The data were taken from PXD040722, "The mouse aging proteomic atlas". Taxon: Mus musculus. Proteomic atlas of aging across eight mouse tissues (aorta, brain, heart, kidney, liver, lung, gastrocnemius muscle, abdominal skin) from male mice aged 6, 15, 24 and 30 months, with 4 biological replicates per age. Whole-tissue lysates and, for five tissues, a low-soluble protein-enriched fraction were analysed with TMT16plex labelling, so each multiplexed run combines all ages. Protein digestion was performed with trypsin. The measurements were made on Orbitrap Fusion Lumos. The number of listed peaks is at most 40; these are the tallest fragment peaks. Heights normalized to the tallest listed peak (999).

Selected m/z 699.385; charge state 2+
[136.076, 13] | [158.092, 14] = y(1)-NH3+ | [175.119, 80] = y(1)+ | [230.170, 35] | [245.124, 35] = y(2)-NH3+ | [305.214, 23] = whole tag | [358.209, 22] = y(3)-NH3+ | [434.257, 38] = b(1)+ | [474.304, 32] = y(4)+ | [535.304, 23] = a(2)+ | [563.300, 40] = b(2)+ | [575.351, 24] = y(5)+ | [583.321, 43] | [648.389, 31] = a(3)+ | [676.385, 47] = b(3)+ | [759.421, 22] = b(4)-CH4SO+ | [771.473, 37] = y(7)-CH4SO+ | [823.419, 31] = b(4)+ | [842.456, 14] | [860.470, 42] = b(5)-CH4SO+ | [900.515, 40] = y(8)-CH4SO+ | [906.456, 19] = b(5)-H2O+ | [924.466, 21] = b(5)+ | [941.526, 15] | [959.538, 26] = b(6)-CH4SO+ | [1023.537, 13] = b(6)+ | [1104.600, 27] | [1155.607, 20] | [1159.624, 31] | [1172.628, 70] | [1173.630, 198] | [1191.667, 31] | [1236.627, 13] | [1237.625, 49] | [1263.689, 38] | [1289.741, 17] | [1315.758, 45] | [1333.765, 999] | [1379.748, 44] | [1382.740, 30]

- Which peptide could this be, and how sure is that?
  (tmtpro)-EELM(ox)TVLSR, probability 99%

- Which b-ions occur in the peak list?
  b1, b2, b3, b4, b5 and b6.

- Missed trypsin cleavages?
  No, none.

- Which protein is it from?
  Laminin subunit alpha-3 (Lama3, Q61789), residues 1601 to 1609.

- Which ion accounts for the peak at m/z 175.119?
  m/z 175.119, ion y(1)+, the last residue (R), charge 1+.